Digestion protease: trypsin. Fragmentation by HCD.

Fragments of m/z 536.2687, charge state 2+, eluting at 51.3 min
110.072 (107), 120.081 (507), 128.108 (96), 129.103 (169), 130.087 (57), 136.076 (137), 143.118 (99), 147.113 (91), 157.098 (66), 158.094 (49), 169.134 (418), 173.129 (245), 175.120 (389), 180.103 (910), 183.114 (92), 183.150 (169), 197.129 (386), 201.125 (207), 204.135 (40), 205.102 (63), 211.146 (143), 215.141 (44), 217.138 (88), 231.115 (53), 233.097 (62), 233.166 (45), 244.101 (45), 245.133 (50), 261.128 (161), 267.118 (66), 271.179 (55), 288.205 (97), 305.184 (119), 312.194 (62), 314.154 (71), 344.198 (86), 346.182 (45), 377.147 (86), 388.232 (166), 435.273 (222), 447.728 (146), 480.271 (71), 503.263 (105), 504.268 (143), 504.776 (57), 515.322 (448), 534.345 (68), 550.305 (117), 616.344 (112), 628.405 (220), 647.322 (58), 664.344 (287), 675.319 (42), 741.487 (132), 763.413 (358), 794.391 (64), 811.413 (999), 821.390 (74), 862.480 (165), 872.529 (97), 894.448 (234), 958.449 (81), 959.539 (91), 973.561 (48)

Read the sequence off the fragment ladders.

Taking the precursor at m/z 536.2687 with its charge of 2+, we get a neutral mass of 1070.523 Da.

y series read C-terminus first; origin at water plus a proton (19.018):
y1 175.120: +156.102 = R
y2 288.205: +113.085 = L/I
y3 435.273: +147.068 = F
y4 550.305: +115.032 = D
y5 664.344: +114.039 = N
y6 811.413: +147.069 = F
y7 958.449: +147.036 = M(+15.99)
Going from the last y ion to the whole peptide (MH+): 113.08 = L/I

The spectrum is assigned to LM(+15.99)FNDFIR, calculated mass 1070.522 Da. These steps cannot tell L from I.

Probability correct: 0.99
Interpreted peaks:
- 120.081: Imm-F
- 158.094: y1-NH3
- 175.120: y1
- 197.129: b2-CH4SO
- 261.128: b2
- 271.179: y2-NH3
- 288.205: y2
- 344.198: b3-CH4SO
- 377.147: internal-FND
- 435.273: y3
- 504.268: precursor-CH4SO++
- 550.305: y4
- 647.322: y5-NH3
- 664.344: y5
- 794.391: y6-NH3
- 811.413: y6
- 894.448: y7-CH4SO
- 958.449: y7